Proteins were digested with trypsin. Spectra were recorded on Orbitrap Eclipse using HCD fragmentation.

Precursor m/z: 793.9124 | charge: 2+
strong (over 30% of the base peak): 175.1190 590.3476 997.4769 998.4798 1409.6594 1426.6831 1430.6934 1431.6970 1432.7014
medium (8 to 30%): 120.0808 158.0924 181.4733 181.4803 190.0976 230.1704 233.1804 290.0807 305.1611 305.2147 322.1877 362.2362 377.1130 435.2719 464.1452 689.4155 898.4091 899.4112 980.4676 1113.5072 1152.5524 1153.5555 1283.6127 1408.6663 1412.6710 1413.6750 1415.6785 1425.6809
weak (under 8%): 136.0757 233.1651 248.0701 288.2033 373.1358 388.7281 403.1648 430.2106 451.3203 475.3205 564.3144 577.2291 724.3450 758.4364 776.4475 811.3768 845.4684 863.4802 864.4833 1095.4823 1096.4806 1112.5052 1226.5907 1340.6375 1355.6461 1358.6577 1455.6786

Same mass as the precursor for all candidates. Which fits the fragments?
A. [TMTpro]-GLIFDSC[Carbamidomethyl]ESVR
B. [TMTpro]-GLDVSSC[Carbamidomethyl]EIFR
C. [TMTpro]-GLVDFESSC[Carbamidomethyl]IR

B, sequence [TMTpro]-GLDVSSC[Carbamidomethyl]EIFR. Tally of matched b and y ions: 5 for A, 16 for B and 7 for C.

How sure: 0.99
Fragment assignments: 175.1190 -> y_1 | 322.1877 -> y_2 | 435.2719 -> y_3 | 564.3144 -> y_4 | 724.3450 -> y_5 | 811.3768 -> y_6 | 898.4091 -> y_7 | 997.4769 -> y_8 | 1112.5052 -> y_9 | 362.2362 -> b_1 | 475.3205 -> b_2 | 590.3476 -> b_3 | 689.4155 -> b_4 | 776.4475 -> b_5 | 863.4802 -> b_6 | 1152.5524 -> b_8 | 158.0924 -> y_1-NH3 | 305.1611 -> y_2-NH3 | 1095.4823 -> y_9-NH3 | 758.4364 -> b_5-H2O | 845.4684 -> b_6-H2O | 377.1130 -> internal-SC[Carbamidomethyl]E | 403.1648 -> internal-C[Carbamidomethyl]EI | 464.1452 -> internal-SSC[Carbamidomethyl]E | 120.0808 -> imm(F) | 305.2147 -> tag ion | 1096.4806 -> y_9-NH3 isotope | 1153.5555 -> b_8 isotope